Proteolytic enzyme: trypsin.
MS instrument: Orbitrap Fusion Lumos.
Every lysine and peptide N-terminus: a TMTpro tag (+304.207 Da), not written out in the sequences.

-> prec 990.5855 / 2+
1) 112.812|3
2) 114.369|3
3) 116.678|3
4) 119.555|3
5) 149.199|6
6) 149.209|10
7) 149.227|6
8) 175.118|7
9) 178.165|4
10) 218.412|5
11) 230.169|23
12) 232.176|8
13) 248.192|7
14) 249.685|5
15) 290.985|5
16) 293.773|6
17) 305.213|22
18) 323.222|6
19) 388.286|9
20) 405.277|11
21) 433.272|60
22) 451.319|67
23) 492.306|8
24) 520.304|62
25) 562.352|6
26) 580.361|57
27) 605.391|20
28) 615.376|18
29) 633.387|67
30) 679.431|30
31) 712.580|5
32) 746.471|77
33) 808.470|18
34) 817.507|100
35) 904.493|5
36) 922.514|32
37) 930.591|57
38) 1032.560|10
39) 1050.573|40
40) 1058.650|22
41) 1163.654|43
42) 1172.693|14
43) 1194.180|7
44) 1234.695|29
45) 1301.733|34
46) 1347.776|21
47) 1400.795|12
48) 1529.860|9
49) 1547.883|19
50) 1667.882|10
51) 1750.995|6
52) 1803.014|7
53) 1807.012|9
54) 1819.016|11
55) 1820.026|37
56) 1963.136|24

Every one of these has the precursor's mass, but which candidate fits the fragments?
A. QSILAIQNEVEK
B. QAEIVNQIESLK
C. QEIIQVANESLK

A, QSILAIQNEVEK.

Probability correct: 99%
Identified fragments: 817.507: b5+, 746.471: b4+, 633.387: b3+, 451.319: y1+, 520.304: b2+, 433.272: b1+, 930.591: b6+, 580.361: y2+, 1163.654: y7+, 1050.573: y6+, 1301.733: b9+, 922.514: y5+, 679.431: y3+, 1234.695: y8+, 305.213: cleaved tag, 1058.650: b7+, 1347.776: y9+, 605.391: a3+, 1547.883: y11+, 615.376: b3-H2O+, 808.470: y4+, 1172.693: b8+, 1400.795: b10+, 405.277: a1+, 1032.560: y6-H2O+, 492.306: a2+, 562.352: y2-H2O+